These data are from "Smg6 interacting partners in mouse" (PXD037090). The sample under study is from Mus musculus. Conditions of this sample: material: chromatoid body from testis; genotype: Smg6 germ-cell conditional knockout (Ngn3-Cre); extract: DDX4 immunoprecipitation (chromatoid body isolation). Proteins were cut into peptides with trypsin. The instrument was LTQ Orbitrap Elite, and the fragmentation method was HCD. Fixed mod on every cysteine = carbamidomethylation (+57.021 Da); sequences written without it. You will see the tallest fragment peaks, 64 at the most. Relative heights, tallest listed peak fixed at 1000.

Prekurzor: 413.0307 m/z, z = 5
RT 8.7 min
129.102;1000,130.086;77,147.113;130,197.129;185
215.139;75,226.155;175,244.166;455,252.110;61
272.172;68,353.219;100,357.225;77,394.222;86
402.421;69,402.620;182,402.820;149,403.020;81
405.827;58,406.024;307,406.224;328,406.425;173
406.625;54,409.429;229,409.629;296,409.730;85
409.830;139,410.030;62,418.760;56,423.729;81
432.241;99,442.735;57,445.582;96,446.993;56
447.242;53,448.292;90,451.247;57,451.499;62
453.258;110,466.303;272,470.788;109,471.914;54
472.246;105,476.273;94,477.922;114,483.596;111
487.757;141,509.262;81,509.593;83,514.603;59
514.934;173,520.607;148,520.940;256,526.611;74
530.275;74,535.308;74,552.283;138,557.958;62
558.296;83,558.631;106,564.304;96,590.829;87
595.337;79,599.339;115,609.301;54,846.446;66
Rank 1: ELKLENHQENLRGQKPK (99%)
Formula: C88H149N29O28; Monoisotopic mass: 2060.1127 Da; Error: +2.1 ppm; Bonds covered: 10 of 16; From protein: Cell growth-regulating nucleolar protein (Lyar, Q08288); Organism: Mus musculus; Observed mass: 2060.117 Da
Fragment annotation: 129.102: y1-H2O, 130.086: y1-NH3, 147.113: y1, 215.139: a2, 226.155: y2-H2O, 244.166: y2, 353.219: b3-H2O, 357.225: y6++, 409.429: p-H2O^5, 409.629: p-NH3^5, 409.830: p-NH3^5 13C, 410.030: p-NH3^5 13C2, 423.729: b7-H2O++, 445.582: y11+++, 466.303: b4-H2O, 470.788: y8++, 483.596: y12+++, 487.757: b8-H2O++, 526.611: y13+++, 535.308: y9++, 552.283: b9-H2O++, 564.304: y14+++, 590.829: y10-NH3++, 599.339: y10++, 609.301: b10-H2O++, 846.446: b7-H2O